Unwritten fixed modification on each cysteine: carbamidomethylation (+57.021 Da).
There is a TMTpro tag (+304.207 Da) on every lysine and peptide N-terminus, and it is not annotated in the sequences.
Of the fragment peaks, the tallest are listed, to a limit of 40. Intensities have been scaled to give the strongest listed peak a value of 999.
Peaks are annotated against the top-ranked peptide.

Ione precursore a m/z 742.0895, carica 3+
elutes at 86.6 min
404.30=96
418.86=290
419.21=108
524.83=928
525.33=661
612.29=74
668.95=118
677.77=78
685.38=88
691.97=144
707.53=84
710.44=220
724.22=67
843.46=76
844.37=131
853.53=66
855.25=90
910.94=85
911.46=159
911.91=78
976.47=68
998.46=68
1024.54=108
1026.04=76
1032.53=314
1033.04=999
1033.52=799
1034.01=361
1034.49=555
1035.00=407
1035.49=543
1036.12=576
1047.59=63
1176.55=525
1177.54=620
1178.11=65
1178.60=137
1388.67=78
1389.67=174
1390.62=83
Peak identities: 685.38 = y6 | 843.46 = y8 +TG | 1176.55 = y10 +WF | 1388.67 = y12 +PD | 911.46 = y13(2+) +K | 404.30 = b1 +V | 418.86 = b2(2+) +K | 524.83 = b4(2+) +PD | 976.47 = b12(2+) | 1026.04 = b13(2+) +V
Peptide matches: {"VKPDWFTGPAWGVR": "confident"}
Mods: only the fixed ones
Matched intensity: 23%
Cleavages seen: 7 of 13
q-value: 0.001
Taxon: Streptomyces formicae
Precursor neutral mass: 2223.247 Da
Order taken from the database: P3-D4, W5-F6, T7-G8, P9-G12

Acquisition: The sample material stems from Streptomyces formicae. Recorded for this sample: material: whole-cell biomass; medium: SFM agar; time: 5 days growth. Digestion: trypsin. Peptides were fragmented with CID and the spectra were recorded on Orbitrap Eclipse. MS2 resolution: low (0.5 m/z tolerance).